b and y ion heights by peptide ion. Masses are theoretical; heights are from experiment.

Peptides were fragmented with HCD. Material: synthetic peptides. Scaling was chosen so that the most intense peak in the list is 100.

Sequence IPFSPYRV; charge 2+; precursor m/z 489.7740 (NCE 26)
118.086 : 12 = y1
211.144 : 10 = b2
267.655 : 3 = y4++
384.706 : 2 = y6++
433.232 : 100 = y7++
534.303 : 17 = y4
621.336 : 28 = y5
768.404 : 33 = y6
861.462 : 5 = b7
865.457 : 19 = y7

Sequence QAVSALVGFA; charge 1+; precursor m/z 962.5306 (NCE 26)
200.103 : 10 = b2
237.123 : 3 = y2
294.145 : 4 = y3
299.171 : 26 = b3
386.203 : 8 = b4
393.213 : 7 = y4
457.241 : 35 = b5
506.297 : 9 = y5
570.325 : 100 = b6
577.334 : 4 = y6
664.366 : 3 = y7
669.393 : 44 = b7
726.414 : 24 = b8
873.483 : 19 = b9

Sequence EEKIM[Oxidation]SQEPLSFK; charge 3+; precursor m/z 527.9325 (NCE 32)
147.113 : 16 = y1
259.092 : 2 = b2
294.181 : 14 = y2
296.179 : 32 = y5++
381.213 : 33 = y3
387.187 : 3 = b3
468.245 : 1 = y8++
494.297 : 14 = y4
500.271 : 4 = b4
591.350 : 100 = y5
647.307 : 3 = b5
662.352 : 9 = y11++
720.393 : 18 = y6
726.874 : 4 = y12++
734.339 : 4 = b6
848.451 : 3 = y7
862.398 : 1 = b7
935.483 : 6 = y8

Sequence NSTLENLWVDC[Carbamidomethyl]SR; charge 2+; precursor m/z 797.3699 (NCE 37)
175.119 : 16 = y1
202.082 : 32 = b2
262.151 : 10 = y2
303.130 : 10 = b3
416.214 : 2 = b4
422.182 : 80 = y3
525.245 : 1 = y8++
537.209 : 43 = y4
545.257 : 4 = b5
636.277 : 54 = y5
772.384 : 3 = b7
822.356 : 100 = y6
935.440 : 36 = y7
1049.483 : 50 = y8
1178.526 : 43 = y9
1291.610 : 23 = y10
1392.658 : 6 = y11

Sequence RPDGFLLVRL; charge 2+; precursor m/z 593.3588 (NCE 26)
132.102 : 3 = y1
254.161 : 32 = b2
369.188 : 100 = b3
400.227 : 6 = b7++
527.811 : 41 = b9++
573.278 : 5 = b5
686.362 : 6 = b6
799.446 : 14 = b7
817.529 : 94 = y7
898.515 : 12 = b8
932.556 : 34 = y8
1029.609 : 29 = y9

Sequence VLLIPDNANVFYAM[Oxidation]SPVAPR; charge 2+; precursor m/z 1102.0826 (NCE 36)
175.119 : 2 = y1
213.160 : 100 = b2
272.172 : 7 = y2
326.244 : 33 = b3
343.209 : 4 = y3
539.330 : 11 = y5
626.362 : 7 = y6
773.397 : 2 = y7
844.435 : 3 = y8
1007.498 : 4 = y9
1154.566 : 6 = y10
1253.635 : 2 = y11
1367.678 : 2 = y12
1764.837 : 3 = y16

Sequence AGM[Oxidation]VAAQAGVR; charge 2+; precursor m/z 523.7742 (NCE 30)
175.119 : 5 = y1
274.187 : 1 = y2
276.101 : 55 = b3
331.209 : 7 = y3
375.170 : 13 = b4
402.246 : 12 = y4
446.207 : 10 = b5
459.745 : 8 = y9++
488.256 : 3 = y10++
517.244 : 4 = b6
530.305 : 19 = y5
601.342 : 56 = y6
672.379 : 100 = y7
716.340 : 1 = b8
771.447 : 51 = y8

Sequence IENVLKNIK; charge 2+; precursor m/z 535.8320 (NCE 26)
147.113 : 45 = y1
243.134 : 67 = b2
260.197 : 9 = y2
357.177 : 30 = b3
374.240 : 8 = y3
414.769 : 60 = y7++
456.245 : 12 = b4
479.290 : 54 = y8++
502.335 : 19 = y4
615.419 : 49 = y5
714.487 : 7 = y6
828.530 : 100 = y7
924.551 : 33 = b8
957.573 : 22 = y8

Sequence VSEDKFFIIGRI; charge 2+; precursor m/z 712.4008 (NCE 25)
187.108 : 15 = b2
288.203 : 4 = y2
316.150 : 3 = b3
345.224 : 56 = y3
431.177 : 32 = b4
458.309 : 47 = y4
497.316 : 32 = y8++
554.829 : 37 = y9++
559.272 : 23 = b5
571.393 : 41 = y5
619.351 : 41 = y10++
646.854 : 48 = b11++
662.867 : 100 = y11++
706.341 : 42 = b6
718.461 : 87 = y6
853.409 : 18 = b7
865.529 : 100 = y7
966.493 : 20 = b8
993.624 : 20 = y8
1079.577 : 16 = b9
1108.651 : 16 = y9
1136.599 : 1 = b10
1237.694 : 8 = y10
1324.726 : 4 = y11

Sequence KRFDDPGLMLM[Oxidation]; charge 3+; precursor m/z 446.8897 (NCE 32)
166.053 : 100 = y1
274.153 : 3 = b4++
279.137 : 21 = y2
285.203 : 2 = b2
331.666 : 17 = b5++
380.193 : 2 = b6++
408.704 : 12 = b7++
465.246 : 50 = b8++
530.766 : 14 = b9++
547.299 : 9 = b4
587.308 : 1 = b10++
662.326 : 38 = b5
816.400 : 18 = b7
929.484 : 35 = b8
1060.524 : 21 = b9